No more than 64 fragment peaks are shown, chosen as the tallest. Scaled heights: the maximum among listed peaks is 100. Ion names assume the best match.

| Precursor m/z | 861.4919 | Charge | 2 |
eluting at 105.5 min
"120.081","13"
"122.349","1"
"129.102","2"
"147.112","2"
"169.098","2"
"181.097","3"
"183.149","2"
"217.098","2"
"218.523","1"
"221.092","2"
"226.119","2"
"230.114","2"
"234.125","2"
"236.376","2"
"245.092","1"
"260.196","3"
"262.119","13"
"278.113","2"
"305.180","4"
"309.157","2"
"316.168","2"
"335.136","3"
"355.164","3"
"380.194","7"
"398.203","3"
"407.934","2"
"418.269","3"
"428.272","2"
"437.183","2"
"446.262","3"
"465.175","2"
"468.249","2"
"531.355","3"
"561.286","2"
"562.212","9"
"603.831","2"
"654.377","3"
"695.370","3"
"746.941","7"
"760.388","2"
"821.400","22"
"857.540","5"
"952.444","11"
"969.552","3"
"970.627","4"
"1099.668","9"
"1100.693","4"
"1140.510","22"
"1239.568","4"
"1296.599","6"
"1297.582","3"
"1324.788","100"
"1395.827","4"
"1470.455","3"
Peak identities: 129.102 -> y1-H2O | 147.112 -> y1 | 169.098 -> internal-PA | 226.119 -> internal-PQ | 230.114 -> b3 | 305.180 -> y3 | 309.157 -> b4-H2O | 355.164 -> internal-PQE | 380.194 -> b5-H2O | 398.203 -> b5 | 418.269 -> y4 | 468.249 -> internal-PQEI | 531.355 -> y5 | 654.377 -> y12-NH3++ | 695.370 -> internal-PQEINI | 746.941 -> y14++ | 857.540 -> y8 | 970.627 -> y9 | 1099.668 -> y10 | 1324.788 -> y12 | 1395.827 -> y13
Best candidate: AGTPAPQEINIVLLGTK, probability 99%
Calculated monoisotopic mass: 1720.9723 Da
Error: -1.8 ppm
Backbone bonds with an ion: 10 of 16
Observed mass: 1720.969 Da
Peptide ends: one end was not made by the enzyme
Stretches of unproven order: A1-T3, P6-Q7, N10-V12, G15-T16

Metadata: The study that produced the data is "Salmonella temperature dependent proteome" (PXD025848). The sample analysed here came from Salmonella enterica subsp. enterica serovar Typhimurium str. 14028S. Experimental condition: strain: 14028s (NCTC 12023); genotype: wild type; material: whole cell lysate; treatment: growth temperature 20 °C; medium: LB medium. Digestion enzyme: trypsin. MS instrument: Q Exactive.